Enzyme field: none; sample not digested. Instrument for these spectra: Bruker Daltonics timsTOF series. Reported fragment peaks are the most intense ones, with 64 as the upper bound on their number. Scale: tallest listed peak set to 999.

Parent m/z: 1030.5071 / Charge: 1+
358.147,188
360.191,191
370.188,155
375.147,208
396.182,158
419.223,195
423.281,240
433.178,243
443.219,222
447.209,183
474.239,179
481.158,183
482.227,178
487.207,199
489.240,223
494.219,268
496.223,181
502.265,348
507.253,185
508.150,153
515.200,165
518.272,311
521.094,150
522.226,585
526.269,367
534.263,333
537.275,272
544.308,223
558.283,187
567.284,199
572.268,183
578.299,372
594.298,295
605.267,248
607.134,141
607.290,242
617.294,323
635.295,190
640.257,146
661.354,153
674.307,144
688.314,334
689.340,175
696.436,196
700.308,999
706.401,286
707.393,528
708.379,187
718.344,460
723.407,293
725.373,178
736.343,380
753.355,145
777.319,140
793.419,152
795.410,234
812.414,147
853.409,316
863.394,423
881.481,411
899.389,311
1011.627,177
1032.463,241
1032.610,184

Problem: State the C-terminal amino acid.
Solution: Leucine or isoleucine (L/I).

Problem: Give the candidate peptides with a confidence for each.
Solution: SETGFLTYL [99%]

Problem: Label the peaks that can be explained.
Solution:
  375.147 b4+
  617.294 b6-H2O+
  635.295 b6+
  718.344 b7-H2O+
  736.343 b7+

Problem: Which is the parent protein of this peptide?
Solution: WD repeat-containing protein 46 (WDR46, O15213), residues 294 to 302.

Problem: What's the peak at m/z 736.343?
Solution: The ion observed at m/z 736.343 is b7+. It represents the first 7 residues (SETGFLT), charge 1+.

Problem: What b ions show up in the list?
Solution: b4, b6 and b7.